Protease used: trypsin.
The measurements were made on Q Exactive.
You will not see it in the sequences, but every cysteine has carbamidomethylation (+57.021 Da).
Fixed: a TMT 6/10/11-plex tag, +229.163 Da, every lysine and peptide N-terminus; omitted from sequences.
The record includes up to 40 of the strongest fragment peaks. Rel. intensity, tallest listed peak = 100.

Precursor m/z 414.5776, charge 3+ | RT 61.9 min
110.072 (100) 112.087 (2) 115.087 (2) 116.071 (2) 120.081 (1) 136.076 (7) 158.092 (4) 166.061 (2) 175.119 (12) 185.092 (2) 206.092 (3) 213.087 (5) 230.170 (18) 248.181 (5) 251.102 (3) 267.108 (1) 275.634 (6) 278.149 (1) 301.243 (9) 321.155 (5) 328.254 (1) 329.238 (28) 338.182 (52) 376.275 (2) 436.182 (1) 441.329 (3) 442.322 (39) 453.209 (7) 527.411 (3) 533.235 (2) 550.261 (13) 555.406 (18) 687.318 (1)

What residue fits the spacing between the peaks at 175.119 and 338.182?
It works out to 163.063, which fits tyrosine (Y) (residue mass 163.063).

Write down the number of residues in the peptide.
It has 8 residues.

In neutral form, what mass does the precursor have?
First m/z − 1.00728, then × 3: 1240.711 Da.

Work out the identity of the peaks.
175.119,y1
338.182,y2
453.209,y3
550.261,y4
275.634,y4^2+
687.318,y5
329.238,b1
442.322,b2
555.406,b3
158.092,y1-NH3
321.155,y2-NH3
436.182,y3-NH3
533.235,y4-NH3
301.243,a1
527.411,a3
185.092,PD-CO internal
213.087,PD internal
110.072,immonium H
112.087,immonium R-NH3
136.076,immonium Y
230.170,cleaved tag

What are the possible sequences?
VIIHPDYR
How sure: 99%
Competing matches: -